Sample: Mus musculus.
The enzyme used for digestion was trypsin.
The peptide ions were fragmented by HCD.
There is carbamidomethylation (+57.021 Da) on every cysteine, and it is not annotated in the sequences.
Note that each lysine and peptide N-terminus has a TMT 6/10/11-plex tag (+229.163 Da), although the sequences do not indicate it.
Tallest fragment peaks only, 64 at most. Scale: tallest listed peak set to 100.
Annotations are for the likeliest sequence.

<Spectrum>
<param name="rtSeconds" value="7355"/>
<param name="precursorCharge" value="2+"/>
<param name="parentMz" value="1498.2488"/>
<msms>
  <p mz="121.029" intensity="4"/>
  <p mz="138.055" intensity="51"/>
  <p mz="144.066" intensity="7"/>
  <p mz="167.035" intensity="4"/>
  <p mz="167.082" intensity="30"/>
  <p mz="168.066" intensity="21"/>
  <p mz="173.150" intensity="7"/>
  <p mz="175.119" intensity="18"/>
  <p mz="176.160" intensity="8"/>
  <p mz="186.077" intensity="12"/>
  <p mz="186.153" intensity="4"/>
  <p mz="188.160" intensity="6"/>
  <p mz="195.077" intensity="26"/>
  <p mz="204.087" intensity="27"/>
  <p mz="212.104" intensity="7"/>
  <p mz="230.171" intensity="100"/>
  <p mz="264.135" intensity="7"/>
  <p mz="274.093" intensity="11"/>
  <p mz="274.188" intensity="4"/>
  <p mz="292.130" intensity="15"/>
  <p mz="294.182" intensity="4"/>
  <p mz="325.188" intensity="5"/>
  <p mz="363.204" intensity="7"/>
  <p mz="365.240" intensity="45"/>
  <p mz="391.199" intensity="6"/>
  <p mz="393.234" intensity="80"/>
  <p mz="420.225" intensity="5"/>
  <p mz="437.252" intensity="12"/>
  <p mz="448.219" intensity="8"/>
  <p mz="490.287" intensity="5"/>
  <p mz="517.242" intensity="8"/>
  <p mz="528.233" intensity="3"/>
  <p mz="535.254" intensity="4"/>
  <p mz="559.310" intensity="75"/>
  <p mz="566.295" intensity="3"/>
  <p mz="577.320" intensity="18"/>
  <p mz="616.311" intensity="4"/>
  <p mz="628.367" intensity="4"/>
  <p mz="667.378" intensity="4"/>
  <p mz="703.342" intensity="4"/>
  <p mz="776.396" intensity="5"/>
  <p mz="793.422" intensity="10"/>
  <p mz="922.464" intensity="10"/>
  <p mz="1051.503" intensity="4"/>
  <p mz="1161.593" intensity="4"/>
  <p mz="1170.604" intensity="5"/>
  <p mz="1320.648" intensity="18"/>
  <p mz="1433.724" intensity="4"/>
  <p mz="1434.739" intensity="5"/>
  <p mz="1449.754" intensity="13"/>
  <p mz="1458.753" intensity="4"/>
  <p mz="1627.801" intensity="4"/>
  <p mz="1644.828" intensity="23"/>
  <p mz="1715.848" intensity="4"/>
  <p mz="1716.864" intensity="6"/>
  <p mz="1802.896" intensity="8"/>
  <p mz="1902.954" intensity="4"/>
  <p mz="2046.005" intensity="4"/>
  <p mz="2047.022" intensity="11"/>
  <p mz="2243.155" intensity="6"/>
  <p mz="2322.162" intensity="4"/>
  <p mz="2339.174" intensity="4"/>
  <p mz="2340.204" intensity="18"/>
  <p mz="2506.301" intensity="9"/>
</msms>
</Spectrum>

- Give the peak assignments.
  175.119 -> y1 +R, 274.188 -> y2 +V, 437.252 -> y3 +Y, 566.295 -> y4 +E, 793.422 -> y6 +NL, 922.464 -> y7 +E, 1051.503 -> y8 +E, 1320.648 -> y11 +PTA, 1433.724 -> y12 +L, 1644.828 -> y14 +PN, 1802.896 -> y16 +SA, 2046.005 -> y19 +GSV, 2339.174 -> y22 +PPV, 393.234 -> b1 +Y, 490.287 -> b2 +P, 420.225 -> y3-NH3, 776.396 -> y6-NH3, 1627.801 -> y14-NH3, 2322.162 -> y22-NH3, 1161.593 -> y22-NH3²⁺, 559.310 -> b3-H3PO4, 365.240 -> a1, 212.104 -> internal PN, 294.182 -> internal PPV, 325.188 -> internal PNL, 528.233 -> internal PTAEE, 230.171 -> tag ion, 1434.739 -> y12 iso1

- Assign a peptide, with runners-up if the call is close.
  YPS[Phospho]PPVGSVSAPNLPTAEENLEYVR (confidence 90%); or YPSPPVGS[Phospho]VSAPNLPTAEENLEYVR (confidence 5%)
The fragments leave the site open.

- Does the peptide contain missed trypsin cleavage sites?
  Missed cleavages: none.